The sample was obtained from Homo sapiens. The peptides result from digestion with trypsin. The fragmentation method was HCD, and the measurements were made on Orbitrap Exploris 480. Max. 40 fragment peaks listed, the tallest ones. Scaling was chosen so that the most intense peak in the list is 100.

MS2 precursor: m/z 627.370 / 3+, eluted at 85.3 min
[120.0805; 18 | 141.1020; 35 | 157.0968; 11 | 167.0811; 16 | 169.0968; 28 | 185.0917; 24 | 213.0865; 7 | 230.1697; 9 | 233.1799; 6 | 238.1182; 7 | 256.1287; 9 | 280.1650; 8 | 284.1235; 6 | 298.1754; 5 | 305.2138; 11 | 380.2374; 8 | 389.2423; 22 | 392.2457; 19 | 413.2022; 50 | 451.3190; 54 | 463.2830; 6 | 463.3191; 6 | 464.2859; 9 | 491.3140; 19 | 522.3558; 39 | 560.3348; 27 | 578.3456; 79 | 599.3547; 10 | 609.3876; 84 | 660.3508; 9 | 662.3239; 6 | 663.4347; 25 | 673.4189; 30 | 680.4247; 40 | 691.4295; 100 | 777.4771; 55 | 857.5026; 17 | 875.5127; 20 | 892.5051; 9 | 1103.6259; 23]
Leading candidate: (+304.21)-SVSLPSLDPASAK(+304.21) [firm, 99%]
Mods: a TMTpro tag on the N-terminus and a TMTpro tag on K13; Chemical formula: C71[13C]14H144N16[15N]4O26; Share of listed intensity explained: 93%; Backbone bonds with an ion: 11 of 12; Source protein: Apolipoprotein B-100 (APOB, P04114); Organism: Homo sapiens; Order taken from the database: P5-S6
Assignments:
ion	m/z
int PA-CO	141.1020
int PS-CO	157.0968
int PS-H2O	167.0811
int PA	169.0968
int PS	185.0917
int DP	213.0865
int PAS-H2O	238.1182
int PAS	256.1287
int SLP-H2O	280.1650
int DPA	284.1235
int SLP	298.1754
whole tag	305.2138
y5-H2O++	380.2374
y5++	389.2423
b1	392.2457
int PSLD	413.2022
y1	451.3190
a2	463.3191
b2	491.3140
y2	522.3558
b3-H2O	560.3348
b3	578.3456
y3	609.3876
a4	663.4347
b4-H2O	673.4189
y4	680.4247
b4	691.4295
y5	777.4771
b6-H2O	857.5026
b6	875.5127
y6	892.5051
b8	1103.6259